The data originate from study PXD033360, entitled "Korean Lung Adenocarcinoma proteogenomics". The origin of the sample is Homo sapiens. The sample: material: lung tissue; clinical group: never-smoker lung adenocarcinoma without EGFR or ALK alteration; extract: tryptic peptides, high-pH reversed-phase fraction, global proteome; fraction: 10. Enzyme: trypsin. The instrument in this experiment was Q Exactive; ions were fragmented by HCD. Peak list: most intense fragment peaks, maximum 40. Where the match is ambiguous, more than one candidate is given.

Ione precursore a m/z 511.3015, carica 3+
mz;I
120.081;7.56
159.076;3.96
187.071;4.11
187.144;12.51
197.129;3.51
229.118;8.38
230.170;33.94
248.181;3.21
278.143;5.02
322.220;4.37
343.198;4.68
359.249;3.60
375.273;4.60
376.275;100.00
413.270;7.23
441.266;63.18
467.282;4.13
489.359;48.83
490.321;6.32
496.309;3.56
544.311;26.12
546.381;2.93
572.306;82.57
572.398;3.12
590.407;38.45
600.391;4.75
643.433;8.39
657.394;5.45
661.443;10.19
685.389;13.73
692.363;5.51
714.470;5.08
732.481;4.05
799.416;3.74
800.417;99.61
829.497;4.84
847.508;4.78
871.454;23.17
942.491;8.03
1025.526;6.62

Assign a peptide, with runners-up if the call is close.
[TMT6plex]-PNMIDAATLK[TMT6plex]
P(correct): 0.99

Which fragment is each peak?
159.076 [int. DA-CO] | 187.071 [int. DA] | 229.118 [int. ID] | 230.170 [intact tag] | 322.220 [y4-H2O++] | 359.249 [y1-NH3+] | 376.275 [y1+] | 413.270 [a2+] | 441.266 [b2+] | 489.359 [y2+] | 544.311 [a3+] | 572.306 [b3+] | 572.398 [y3-H2O+] | 590.407 [y3+] | 643.433 [y4-H2O+] | 657.394 [a4+] | 661.443 [y4+] | 685.389 [b4+] | 714.470 [y5-H2O+] | 732.481 [y5+] | 800.417 [b5+] | 829.497 [y6-H2O+] | 847.508 [y6+] | 871.454 [b6+] | 942.491 [b7+] | 1025.526 [b8-H2O+]